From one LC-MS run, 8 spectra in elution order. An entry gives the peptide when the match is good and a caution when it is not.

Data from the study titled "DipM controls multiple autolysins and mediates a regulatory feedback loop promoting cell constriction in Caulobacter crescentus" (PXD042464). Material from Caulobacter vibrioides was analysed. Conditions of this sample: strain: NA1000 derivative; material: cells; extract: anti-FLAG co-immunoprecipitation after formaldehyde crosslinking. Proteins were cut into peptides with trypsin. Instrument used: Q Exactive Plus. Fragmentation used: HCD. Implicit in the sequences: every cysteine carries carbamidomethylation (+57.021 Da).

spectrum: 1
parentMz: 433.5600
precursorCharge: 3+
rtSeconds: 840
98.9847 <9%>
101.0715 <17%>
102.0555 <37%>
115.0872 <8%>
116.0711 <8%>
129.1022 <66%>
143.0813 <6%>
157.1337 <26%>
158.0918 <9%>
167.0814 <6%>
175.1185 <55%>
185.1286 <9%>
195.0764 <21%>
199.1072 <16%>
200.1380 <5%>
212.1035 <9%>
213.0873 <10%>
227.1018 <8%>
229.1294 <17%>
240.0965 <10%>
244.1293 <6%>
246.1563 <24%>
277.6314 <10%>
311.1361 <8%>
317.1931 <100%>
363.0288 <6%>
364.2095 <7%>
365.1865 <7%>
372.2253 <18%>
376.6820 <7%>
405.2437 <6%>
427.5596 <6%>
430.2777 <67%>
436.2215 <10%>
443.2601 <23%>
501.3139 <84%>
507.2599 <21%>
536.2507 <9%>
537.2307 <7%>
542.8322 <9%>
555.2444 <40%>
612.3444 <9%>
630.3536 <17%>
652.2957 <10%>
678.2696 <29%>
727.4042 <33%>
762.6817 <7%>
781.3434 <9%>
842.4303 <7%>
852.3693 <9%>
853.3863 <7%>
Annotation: [(175.1185, "y1 +R"), (246.1563, "y2 +A"), (317.1931, "y3 +A"), (430.2777, "y4 +L"), (501.3139, "y5 +A"), (630.3536, "y6 +E"), (727.4042, "y7 +P"), (364.2095, "y7++"), (842.4303, "y8 +D"), (158.0918, "y1-NH3"), (229.1294, "y2-NH3"), (612.3444, "y6-H2O"), (240.0965, "b2-H2O"), (311.1361, "b3-H2O"), (555.2444, "b5-NH3"), (277.6314, "b5-H2O++"), (652.2957, "b6-NH3"), (781.3434, "b7-NH3"), (852.3693, "b8-NH3"), (101.0715, "a1"), (427.5596, "precursor-H2O+++"), (115.0872, "int AA-CO"), (143.0813, "int AA"), (157.1337, "int AL-CO"), (185.1286, "int AL"), (199.1072, "int PE-CO"), (200.1380, "int AK"), (213.0873, "int DP"), (227.1018, "int PE"), (244.1293, "int KD"), (102.0555, "immonium E")]
What it could be:
1) QEAKDPEALAAR	99%
Modifications: none; Calculated mass: 1297.6626 Da; Precursor mass error: -3.4 ppm; Residues whose order the peaks leave open: Q1-K4

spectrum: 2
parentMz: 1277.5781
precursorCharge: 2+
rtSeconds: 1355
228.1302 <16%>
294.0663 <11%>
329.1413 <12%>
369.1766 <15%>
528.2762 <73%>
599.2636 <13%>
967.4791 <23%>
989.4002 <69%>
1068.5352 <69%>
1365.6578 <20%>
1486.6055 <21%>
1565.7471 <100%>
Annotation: [(989.4002, "y10"), (1486.6055, "y15"), (528.2762, "b6"), (967.4791, "b11"), (1068.5352, "b12 +T"), (1365.6578, "b15 +PAE"), (1565.7471, "b17 +EA"), (369.1766, "b4-NH3"), (329.1413, "int AGEA"), (599.2636, "int PAAETE")]
What it could be:
1) KAGEAAPAAAETPAEEAPAAETEEGEG	60%

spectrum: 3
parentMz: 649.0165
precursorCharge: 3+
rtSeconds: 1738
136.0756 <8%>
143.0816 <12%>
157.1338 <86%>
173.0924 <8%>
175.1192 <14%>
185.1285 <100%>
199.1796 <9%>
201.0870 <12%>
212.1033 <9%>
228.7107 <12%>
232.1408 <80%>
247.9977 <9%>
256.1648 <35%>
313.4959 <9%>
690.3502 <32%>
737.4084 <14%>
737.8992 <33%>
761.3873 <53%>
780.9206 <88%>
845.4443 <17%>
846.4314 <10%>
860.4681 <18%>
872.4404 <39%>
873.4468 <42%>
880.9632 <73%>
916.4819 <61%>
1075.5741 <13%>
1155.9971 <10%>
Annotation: [(175.1192, "y1 +R"), (232.1408, "y2 +G"), (690.3502, "y7"), (761.3873, "y8 +A"), (860.4681, "y9 +V"), (1075.5741, "y11 +SK"), (737.4084, "y15++"), (780.9206, "y16++ +S"), (845.4443, "y17++ +E"), (880.9632, "y18++ +A"), (916.4819, "y19++ +A"), (185.1285, "b2 +IA"), (256.1648, "b3 +A"), (872.4404, "y18-NH3++"), (157.1338, "a2"), (143.0816, "int AA"), (173.0924, "int AE-CO"), (201.0870, "int AE")]
What it could be:
1) IAAESGLDLSKVAGTGKDGR	99%
Modifications: none; Calculated mass: 1944.0276 Da; Precursor mass error: +0.0 ppm; Residues whose order the peaks leave open: G6-L9, S10-K11, G14-D18

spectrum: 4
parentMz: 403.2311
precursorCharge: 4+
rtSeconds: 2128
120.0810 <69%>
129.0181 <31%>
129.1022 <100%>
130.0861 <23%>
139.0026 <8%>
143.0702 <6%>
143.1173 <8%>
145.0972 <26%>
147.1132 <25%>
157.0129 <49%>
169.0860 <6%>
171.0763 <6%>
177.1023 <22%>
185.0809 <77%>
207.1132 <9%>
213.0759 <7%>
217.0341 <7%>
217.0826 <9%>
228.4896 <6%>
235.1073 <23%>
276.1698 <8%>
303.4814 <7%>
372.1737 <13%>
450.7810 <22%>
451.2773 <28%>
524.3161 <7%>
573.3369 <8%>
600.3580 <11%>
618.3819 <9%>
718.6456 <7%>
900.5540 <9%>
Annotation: [(147.1132, "y1 +K"), (618.3819, "y6"), (900.5540, "y9 +PGK"), (450.7810, "y9++"), (524.3161, "y10++ +F"), (129.1022, "y1-H2O"), (130.0861, "y1-NH3"), (145.0972, "a2"), (120.0810, "immonium F")]
What it could be:
1) ATDFKFPGKGTLSIK	90%
Modifications: none; Calculated mass: 1608.8875 Da; Precursor mass error: +4.8 ppm; Residues whose order the peaks leave open: A1-K5, P7-K9, G10-I14

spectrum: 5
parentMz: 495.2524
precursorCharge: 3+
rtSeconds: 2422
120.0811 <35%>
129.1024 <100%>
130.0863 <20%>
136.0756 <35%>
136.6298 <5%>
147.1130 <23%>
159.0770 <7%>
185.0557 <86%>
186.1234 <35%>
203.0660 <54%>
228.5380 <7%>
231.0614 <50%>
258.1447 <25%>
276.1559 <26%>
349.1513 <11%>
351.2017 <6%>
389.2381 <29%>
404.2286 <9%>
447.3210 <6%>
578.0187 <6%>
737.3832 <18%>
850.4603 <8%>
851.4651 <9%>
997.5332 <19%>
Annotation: [(147.1130, "y1 +K"), (276.1559, "y2 +E"), (389.2381, "y3 +I"), (737.3832, "y6 +NAY"), (850.4603, "y7 +L"), (997.5332, "y8 +F"), (231.0614, "b2 +DD"), (129.1024, "y1-H2O"), (130.0863, "y1-NH3"), (258.1447, "y2-H2O"), (203.0660, "a2"), (186.1234, "int GK"), (349.1513, "int NAY"), (404.2286, "int AGKF"), (120.0811, "immonium F"), (136.0756, "immonium Y")]
What it could be:
1) DDAGKFLNAYIEK	99%
Modifications: none; Calculated mass: 1482.7355 Da; Precursor mass error: -0.1 ppm; Residues whose order the peaks leave open: A3-K5, N8-Y10

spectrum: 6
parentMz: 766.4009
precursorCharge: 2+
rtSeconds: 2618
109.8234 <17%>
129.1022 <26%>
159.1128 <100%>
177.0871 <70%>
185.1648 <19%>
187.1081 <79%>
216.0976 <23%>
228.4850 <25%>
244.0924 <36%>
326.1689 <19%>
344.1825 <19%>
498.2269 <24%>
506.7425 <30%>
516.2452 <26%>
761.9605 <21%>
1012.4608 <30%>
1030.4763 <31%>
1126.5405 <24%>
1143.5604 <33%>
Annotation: [(177.0871, "y2 +SA"), (244.0924, "b2 +NE"), (1030.4763, "b9"), (1143.5604, "b10 +L"), (1012.4608, "b9-H2O"), (506.7425, "b9-H2O++"), (1126.5405, "b10-NH3"), (216.0976, "a2"), (159.1128, "int VS-CO"), (187.1081, "int VS")]
What it could be:
1) NETNDKQLSLLVSA	90%
Modifications: none; Calculated mass: 1530.7890 Da; Precursor mass error: -1.1 ppm; Residues whose order the peaks leave open: N1-E2, T3-S9, L11-V12, S13-A14

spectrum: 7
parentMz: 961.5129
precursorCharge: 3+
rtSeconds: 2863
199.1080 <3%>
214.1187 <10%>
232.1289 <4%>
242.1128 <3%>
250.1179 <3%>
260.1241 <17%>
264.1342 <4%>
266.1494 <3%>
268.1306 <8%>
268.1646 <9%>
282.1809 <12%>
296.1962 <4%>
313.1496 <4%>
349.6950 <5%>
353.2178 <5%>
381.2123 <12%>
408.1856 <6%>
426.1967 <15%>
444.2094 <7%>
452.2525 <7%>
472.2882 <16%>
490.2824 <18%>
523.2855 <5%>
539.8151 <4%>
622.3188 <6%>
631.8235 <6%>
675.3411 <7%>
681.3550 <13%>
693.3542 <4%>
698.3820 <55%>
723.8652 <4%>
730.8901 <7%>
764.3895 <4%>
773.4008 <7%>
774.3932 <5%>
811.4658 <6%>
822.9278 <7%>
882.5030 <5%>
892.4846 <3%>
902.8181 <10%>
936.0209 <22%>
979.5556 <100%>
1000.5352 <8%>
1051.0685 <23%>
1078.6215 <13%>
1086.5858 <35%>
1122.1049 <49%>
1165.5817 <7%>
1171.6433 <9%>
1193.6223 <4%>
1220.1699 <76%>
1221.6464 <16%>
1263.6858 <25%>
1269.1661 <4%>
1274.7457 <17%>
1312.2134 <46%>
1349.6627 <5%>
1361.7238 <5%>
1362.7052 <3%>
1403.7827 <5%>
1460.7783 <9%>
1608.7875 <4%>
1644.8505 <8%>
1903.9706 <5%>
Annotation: [(472.2882, "y4"), (698.3820, "y6 +PE"), (349.6950, "y6++"), (811.4658, "y7 +I"), (882.5030, "y8 +A"), (979.5556, "y9 +P"), (490.2824, "y9++"), (1078.6215, "y10 +V"), (539.8151, "y10++"), (1274.7457, "y12 +PV"), (1403.7827, "y13 +E"), (936.0209, "y17++"), (1000.5352, "y18++ +E"), (1051.0685, "y19++ +T"), (1086.5858, "y20++ +A"), (1122.1049, "y21++ +A"), (1171.6433, "y22++ +V"), (1220.1699, "y23++ +P"), (1263.6858, "y24++ +S"), (1312.2134, "y25++ +P"), (260.1241, "b3 +TGT"), (444.2094, "b5 +PS"), (1608.7875, "b16"), (1903.9706, "b19 +PVV"), (681.3550, "y6-NH3"), (242.1128, "b3-H2O"), (426.1967, "b5-H2O"), (622.3188, "b7-H2O"), (693.3542, "b8-H2O"), (764.3895, "b9-H2O"), (232.1289, "a3"), (199.1080, "int TP"), (268.1646, "int PVA"), (282.1809, "int PAI"), (296.1962, "int PVV"), (381.2123, "int PSPV"), (452.2525, "int PSPVA"), (523.2855, "int PSPVAA")]
What it could be:
1) TGTPSPVAATEPVRDEPVVPAIPETPVR	99%
Modifications: none; Calculated mass: 2881.5185 Da; Precursor mass error: -0.6 ppm; Residues whose order the peaks leave open: T1-T3, P12-D15, P17-V18, P23-E24, T25-R28

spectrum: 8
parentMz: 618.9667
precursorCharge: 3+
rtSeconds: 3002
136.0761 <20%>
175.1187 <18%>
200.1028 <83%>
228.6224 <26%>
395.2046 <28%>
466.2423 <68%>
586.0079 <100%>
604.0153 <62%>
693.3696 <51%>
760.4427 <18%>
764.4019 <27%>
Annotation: [(175.1187, "y1 +R"), (395.2046, "y3 +GY"), (466.2423, "y4 +A"), (693.3696, "y6 +NL"), (764.4019, "y7 +A"), (200.1028, "b2 +AQ"), (136.0761, "immonium Y")]
What it could be:
1) AQVMDMLSSQANLAGYR	90%
Modifications: none; Calculated mass: 1853.8764 Da; Precursor mass error: +1.0 ppm; Residues whose order the peaks leave open: A1-Q2, V3-Q10, N12-L13, G15-Y16